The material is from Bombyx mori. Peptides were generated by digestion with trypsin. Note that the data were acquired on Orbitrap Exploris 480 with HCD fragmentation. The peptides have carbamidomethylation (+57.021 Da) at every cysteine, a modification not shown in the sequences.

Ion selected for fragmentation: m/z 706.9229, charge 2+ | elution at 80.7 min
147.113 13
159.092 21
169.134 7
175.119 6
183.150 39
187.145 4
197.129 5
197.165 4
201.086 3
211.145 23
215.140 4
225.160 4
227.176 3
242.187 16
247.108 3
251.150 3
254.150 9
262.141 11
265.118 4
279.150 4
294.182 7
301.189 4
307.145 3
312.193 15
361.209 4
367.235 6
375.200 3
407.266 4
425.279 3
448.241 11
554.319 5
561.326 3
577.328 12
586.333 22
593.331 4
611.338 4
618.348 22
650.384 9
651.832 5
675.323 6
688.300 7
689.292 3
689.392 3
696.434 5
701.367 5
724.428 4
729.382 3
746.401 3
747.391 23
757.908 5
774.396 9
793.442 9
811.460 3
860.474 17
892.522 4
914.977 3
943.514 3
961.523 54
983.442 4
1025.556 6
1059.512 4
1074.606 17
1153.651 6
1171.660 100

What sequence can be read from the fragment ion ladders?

Precursor at m/z 706.9229 and 2+, hence neutral mass 1411.831 Da.

y ions read from the C-terminal end; the starting point is water plus a proton (19.018):
y1 147.113: +128.095 = K
y2 262.141: +115.028 = D
y3 361.209: +99.068 = V
y4 448.241: +87.032 = S
y5 561.326: +113.085 = L/I
y6 618.348: +57.022 = G
y7 747.391: +129.043 = E
y8 860.474: +113.083 = L/I
y9 961.523: +101.049 = T
y10 1074.606: +113.083 = L/I
y11 1171.660: +97.054 = P
MH+ minus the last y ion: 241.18 = a gap, perhaps K + L/I

Result: <gap 241.18>PLTLEGLSVDK, incomplete where a mass is shown. L = Leu or Ile.

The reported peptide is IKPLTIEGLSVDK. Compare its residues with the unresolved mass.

IK weighs 241.179, for the gap of 241.18.
Total: 1411.829 Da calculated, 1411.831 Da from the precursor.

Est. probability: 99%
What each peak is:
y1	147.113
internal PL-CO	183.150
internal LT-CO	187.145
internal LT-H2O	197.129
internal PL	211.145
internal LT	215.140
b2-NH3	225.160
b2	242.187
y2	262.141
internal PLT-H2O	294.182
internal PLT	312.193
y3	361.209
internal PLTI	425.279
y4	448.241
internal PLTIE	554.319
y5	561.326
y11-H2O²⁺	577.328
y11²⁺	586.333
internal PLTIEG	611.338
y6	618.348
y12²⁺	650.384
y7-H2O	729.382
y7	747.391
y8	860.474
y9-H2O	943.514
y9	961.523
y10	1074.606
y11-H2O	1153.651
y11	1171.660